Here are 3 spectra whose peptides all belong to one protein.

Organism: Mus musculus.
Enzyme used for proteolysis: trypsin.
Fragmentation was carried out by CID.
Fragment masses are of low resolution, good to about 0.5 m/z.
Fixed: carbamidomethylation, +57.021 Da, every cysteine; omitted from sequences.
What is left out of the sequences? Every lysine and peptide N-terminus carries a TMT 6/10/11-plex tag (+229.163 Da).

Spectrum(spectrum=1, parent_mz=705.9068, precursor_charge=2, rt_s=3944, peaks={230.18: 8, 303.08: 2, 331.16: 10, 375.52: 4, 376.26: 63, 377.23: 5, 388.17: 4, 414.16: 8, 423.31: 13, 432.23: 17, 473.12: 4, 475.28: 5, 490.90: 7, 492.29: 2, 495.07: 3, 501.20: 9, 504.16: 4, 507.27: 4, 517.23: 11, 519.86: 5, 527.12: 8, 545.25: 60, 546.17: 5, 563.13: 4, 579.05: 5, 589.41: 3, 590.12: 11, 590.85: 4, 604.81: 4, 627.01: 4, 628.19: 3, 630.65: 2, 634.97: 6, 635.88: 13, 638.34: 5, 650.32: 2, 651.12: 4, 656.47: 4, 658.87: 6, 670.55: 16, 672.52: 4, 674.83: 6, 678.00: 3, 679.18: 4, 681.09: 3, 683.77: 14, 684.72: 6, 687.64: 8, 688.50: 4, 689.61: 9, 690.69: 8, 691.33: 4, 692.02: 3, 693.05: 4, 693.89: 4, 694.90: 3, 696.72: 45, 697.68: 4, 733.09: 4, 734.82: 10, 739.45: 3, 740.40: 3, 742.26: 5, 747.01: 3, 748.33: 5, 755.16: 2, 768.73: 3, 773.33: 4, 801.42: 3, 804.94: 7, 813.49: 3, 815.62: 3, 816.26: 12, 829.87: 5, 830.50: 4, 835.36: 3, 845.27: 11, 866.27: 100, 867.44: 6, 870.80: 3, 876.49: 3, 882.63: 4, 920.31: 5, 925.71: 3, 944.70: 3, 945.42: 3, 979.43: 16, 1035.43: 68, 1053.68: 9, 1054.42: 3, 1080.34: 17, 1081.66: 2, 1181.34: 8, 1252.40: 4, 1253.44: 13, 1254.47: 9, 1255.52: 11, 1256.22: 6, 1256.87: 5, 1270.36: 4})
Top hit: TTLPMFDK 0.95
Annotation: 866.27: y5 | 1035.43: b7 | 376.26: y1 | 545.25: b3 | 696.72: p-18^2 | 432.23: b2 | 979.43: y6 | 517.23: a3 | 331.16: b1 | 527.12: b3-18 | 414.16: b2-18 | 867.44: y5+i | 638.34: y3 | 546.17: b3+i | 377.23: y1+i | 773.33: b5 | 303.08: a1

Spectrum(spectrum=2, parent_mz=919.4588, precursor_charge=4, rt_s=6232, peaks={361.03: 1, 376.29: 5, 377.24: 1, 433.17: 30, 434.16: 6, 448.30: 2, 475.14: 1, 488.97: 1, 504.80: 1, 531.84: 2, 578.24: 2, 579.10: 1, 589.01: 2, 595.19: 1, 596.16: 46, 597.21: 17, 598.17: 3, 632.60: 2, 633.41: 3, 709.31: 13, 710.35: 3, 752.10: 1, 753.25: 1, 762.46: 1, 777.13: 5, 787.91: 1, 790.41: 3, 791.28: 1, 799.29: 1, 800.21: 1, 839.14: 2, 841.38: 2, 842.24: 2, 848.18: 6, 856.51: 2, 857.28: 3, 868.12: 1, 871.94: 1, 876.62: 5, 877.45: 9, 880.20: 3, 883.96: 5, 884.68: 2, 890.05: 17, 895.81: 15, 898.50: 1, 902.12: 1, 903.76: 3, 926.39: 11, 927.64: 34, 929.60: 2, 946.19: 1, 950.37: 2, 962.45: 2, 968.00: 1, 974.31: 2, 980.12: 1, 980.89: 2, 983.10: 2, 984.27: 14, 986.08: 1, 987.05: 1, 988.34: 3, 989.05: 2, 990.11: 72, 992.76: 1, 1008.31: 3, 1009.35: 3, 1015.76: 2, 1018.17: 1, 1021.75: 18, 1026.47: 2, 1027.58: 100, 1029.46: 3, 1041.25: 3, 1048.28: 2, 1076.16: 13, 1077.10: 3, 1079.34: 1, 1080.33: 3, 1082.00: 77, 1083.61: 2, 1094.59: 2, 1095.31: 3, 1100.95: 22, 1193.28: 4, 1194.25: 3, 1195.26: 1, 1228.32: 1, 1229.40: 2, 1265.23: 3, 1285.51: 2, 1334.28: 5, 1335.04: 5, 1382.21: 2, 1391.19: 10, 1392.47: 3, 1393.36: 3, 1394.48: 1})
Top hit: MGGNYGASLLAQCEAVENGCQQVLWLYGK 0.99
Annotation: 596.16: y3 | 433.17: y2 | 597.21: y3+i | 1076.16: b19^2 | 709.31: y4 | 926.39: b16^2 | 434.16: y2+i | 376.29: y1 | 1334.28: b23^2 | 710.35: y4+i | 1392.47: b12 | 1080.33: b9 | 1393.36: b12+i | 1008.31: y6 | 880.20: b7 | 578.24: y3-18 | 448.30: y5^2 | 841.38: b14^2 | 377.24: y1+i | 579.10: y3-18+i

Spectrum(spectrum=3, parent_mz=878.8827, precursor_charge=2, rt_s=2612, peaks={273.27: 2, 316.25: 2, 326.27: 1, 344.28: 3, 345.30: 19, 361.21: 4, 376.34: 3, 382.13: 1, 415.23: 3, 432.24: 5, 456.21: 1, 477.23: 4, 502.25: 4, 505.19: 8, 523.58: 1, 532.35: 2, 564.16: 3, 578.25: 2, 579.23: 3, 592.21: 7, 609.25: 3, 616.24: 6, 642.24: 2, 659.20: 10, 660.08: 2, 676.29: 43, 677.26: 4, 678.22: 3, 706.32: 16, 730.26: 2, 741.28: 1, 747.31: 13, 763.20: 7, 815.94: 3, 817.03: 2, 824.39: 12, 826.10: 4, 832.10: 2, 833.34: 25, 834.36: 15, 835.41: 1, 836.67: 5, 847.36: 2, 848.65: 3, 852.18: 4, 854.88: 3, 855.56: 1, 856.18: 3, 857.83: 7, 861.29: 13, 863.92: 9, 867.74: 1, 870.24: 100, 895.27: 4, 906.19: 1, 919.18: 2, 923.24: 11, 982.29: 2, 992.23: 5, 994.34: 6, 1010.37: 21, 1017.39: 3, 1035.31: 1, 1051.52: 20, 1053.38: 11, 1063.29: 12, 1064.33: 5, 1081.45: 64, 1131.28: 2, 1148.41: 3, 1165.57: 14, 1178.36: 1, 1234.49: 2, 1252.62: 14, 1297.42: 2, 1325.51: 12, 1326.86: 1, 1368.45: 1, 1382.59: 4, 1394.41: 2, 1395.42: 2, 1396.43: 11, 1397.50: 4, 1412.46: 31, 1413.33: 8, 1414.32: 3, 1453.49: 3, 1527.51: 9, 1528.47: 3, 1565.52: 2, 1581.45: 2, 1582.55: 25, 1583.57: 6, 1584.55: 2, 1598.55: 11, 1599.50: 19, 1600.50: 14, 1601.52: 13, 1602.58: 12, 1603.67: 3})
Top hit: DCSNGCSAPFAGER 0.99
Annotation: 870.24: p-18^2 | 1081.45: b8 | 676.29: y6 | 1412.46: y13 | 1582.55: b13 | 1010.37: b7 | 1051.52: y10 | 345.30: b1 | 706.32: b4 | 1252.62: y12 | 1165.57: y11 | 747.31: y7 | 1325.51: b10 | 1063.29: b8-18 | 1396.43: b11 | 1053.38: a8 | 923.24: b6 | 659.20: y6-17 | 1413.33: y13+i | 505.19: b2 | 763.20: b5 | 592.21: b3 | 994.34: y9 | 1583.57: b13+i | 432.24: y4 | 992.23: b7-18 | 361.21: y3 | 895.27: a6 | 477.23: a2 | 677.26: y6+i | 1397.50: b11+i | 1148.41: y11-17 | 564.16: a3 | 415.23: y4-17 | 344.28: y3-17 | 1453.49: b12 | 579.23: y5 | 1395.42: y13-17 | 982.29: a7 | 660.08: y6-17+i | 730.26: y7-17

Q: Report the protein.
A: Branched-chain-amino-acid aminotransferase, cytosolic (Bcat1, P24288).

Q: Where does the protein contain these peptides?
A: DCSNGCSAPFAGER (3-16), TTLPMFDK (127-134), MGGNYGASLLAQCEAVENGCQQVLWLYGK (223-251).

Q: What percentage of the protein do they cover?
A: In residues: 51 of 386, or 13%.